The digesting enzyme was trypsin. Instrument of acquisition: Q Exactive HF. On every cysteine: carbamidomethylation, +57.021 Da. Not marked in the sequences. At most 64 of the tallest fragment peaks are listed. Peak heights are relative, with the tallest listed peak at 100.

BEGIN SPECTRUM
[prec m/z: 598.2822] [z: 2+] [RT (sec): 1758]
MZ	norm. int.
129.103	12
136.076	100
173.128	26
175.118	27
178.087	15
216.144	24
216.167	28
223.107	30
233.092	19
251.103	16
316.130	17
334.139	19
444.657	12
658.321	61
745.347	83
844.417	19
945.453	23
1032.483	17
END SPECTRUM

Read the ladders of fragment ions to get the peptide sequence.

The precursor ion at m/z 598.2822 carries charge 2+, so its neutral mass is 1194.550 Da.

y ladder, read from the C-terminal end, beginning with water plus a proton (19.018):
y1 175.118: +156.100 = R
y ion 658.321: +483.203 = a gap, left open
y ion 745.347: +87.026 = S
y ion 844.417: +99.070 = V
y ion 945.453: +101.036 = T
y ion 1032.483: +87.030 = S
What remains between the final y ion and the whole peptide (MH+)? 163.07 = Y

From these steps alone: YSTVS<483.203>R.

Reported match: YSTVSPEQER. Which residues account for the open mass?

Gap 483.203 -> PEQE (483.197)
Its calculated mass is 1194.552 Da, and the precursor gives 1194.550.

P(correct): 99%
Assignments: 136.076 (imm(Y)); 175.118 (y(1)); 223.107 (a(2)); 233.092 (b(2)-H2O); 251.103 (b(2)); 334.139 (b(3)-H2O); 658.321 (y(5)); 745.347 (y(6)); 844.417 (y(7)); 945.453 (y(8)); 1032.483 (y(9))